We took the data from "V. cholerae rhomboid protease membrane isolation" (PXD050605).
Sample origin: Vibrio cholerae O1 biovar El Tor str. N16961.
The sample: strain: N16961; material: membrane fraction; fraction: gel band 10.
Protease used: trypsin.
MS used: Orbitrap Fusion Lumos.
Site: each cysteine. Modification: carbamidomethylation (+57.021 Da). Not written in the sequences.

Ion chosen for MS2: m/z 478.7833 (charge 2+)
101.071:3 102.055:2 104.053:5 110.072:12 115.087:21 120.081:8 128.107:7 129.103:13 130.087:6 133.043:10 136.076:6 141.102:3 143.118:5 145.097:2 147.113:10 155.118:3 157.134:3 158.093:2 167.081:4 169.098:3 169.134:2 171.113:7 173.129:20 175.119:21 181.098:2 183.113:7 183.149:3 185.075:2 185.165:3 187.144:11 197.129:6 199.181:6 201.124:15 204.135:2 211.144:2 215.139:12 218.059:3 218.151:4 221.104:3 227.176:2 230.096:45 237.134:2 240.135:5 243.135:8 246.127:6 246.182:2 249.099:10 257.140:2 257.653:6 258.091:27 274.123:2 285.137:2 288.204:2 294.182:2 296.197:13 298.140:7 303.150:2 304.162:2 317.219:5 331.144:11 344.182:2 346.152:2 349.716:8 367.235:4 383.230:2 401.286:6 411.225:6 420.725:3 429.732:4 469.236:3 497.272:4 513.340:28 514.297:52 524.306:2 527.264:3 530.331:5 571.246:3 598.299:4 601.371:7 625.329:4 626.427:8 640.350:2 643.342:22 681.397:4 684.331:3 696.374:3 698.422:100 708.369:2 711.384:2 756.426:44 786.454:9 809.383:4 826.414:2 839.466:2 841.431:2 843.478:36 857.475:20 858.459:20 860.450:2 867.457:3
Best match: IGCLPVVAK
P(correct): 0.99
Mods: only the fixed ones
Calculated mass: 955.5525 Da
Mass error: -0.4 ppm
Share of listed intensity explained: 20%
Protein: Acetoin utilization protein AcuB, putative (VC_0737, Q9KTZ3)
Precursor neutral mass: 955.552 Da
Order taken from the database: P5-V6
Interpreted peaks: 129.103: y(1)-H2O, 130.087: y(1)-NH3, 133.043: imm C(cam), 143.118: a(2), 147.113: y(1), 171.113: b(2), 201.124: y(2)-NH3, 218.151: y(2), 303.150: a(3), 317.219: y(3), 331.144: b(3), 513.340: y(5), 626.427: y(6), 640.350: b(6), 786.454: y(7), 843.478: y(8)
Probably mixed in: VTLEPLER, 2+, precursor 478.77. Ions: 175.119: y(1), 304.162: y(2), 514.297: y(4), 643.342: y(5), 756.426: y(6), 857.475: y(7)